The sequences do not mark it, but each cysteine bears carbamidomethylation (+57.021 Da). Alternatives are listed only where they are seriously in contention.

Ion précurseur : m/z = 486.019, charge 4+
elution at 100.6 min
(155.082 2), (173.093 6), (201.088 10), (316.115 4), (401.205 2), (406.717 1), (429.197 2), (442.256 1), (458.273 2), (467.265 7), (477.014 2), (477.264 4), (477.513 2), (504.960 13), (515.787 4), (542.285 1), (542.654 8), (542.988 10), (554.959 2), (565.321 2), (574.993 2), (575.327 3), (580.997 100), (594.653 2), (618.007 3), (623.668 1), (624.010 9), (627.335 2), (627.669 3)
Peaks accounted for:
m/z 458.27: y9 2+
m/z 515.79: y10 2+
m/z 565.32: y11 2+
m/z 467.27: y13 3+
m/z 504.96: y14 3+
m/z 542.65: y15 3+
m/z 581.00: y16 3+
m/z 624.01: y17 3+
m/z 201.09: b2
m/z 316.12: b3
m/z 429.20: b4
m/z 542.29: b5
m/z 406.72: b7 2+
m/z 173.09: a2
m/z 401.21: a4
m/z 542.99: y15 3+ iso1
First choice: AEDLLNRVDQGAATALRK 90%
Chemical formula: C81H141N27O28
Theoretical neutral mass: 1940.0439 Da
Species: Mus musculus
Neutral mass: 1940.047 Da
Residues whose order the peaks leave open: N6-R7, Q10-K18

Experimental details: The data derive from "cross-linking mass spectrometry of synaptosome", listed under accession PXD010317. Origin (species): Mus musculus. Synaptosomes/microsomes isolated by sucrose-gradient centrifugation, cross-linked with 1 mM DSSO, reduced, alkylated, Lys-C/trypsin digested, SCX fractionated; C18 reversed-phase LC on Orbitrap with CID-MS2-MS3-ETD-MS2 acquisition. The sample: run type: fraction series; strain: C57BL/6; material: cerebellum; extract: synaptosome fraction; treatment: DSSO cross-linking; fraction: SCX fraction 18. Peptides were produced with trypsin as the protease. Acquisition: CID on LTQ Orbitrap Elite.